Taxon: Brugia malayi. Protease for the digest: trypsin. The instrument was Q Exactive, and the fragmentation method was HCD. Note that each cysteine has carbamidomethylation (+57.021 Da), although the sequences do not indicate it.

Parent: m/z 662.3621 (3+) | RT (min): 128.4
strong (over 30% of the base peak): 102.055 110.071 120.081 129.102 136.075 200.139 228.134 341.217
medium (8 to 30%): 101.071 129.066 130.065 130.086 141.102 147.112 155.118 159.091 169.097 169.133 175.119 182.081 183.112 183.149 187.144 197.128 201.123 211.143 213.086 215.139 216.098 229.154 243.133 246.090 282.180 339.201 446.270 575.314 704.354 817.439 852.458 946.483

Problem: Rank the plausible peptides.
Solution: NLLFPIQNVEIEEAVTR
Confidence: 0.99

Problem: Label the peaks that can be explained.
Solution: 175.119: y1, 446.270: y4, 575.314: y5, 704.354: y6, 817.439: y7, 946.483: y8, 228.134: b2, 341.217: b3, 200.139: a2, 339.201: int PIQ, 101.071: imm(Q), 102.055: imm(E), 120.081: imm(F)